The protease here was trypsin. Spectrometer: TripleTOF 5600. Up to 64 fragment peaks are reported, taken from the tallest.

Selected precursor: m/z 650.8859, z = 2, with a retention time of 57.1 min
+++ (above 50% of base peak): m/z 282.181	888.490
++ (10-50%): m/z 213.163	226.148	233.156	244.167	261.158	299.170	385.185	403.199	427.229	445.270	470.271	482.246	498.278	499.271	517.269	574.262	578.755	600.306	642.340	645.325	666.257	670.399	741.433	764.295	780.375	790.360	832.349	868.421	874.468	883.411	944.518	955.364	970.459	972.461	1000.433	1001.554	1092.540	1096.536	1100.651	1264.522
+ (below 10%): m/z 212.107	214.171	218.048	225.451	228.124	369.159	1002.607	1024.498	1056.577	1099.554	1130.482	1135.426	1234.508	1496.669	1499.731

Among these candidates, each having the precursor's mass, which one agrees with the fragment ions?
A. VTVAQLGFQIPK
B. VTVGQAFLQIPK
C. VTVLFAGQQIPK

Answer: C

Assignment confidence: 99%
Peak assignments: [(244.167, "y2"), (282.181, "b3-H2O"), (385.185, "int. AGQQ"), (427.229, "int. GQQI"), (670.399, "y6"), (741.433, "y7"), (888.490, "y8"), (944.518, "b9"), (1100.651, "y10")]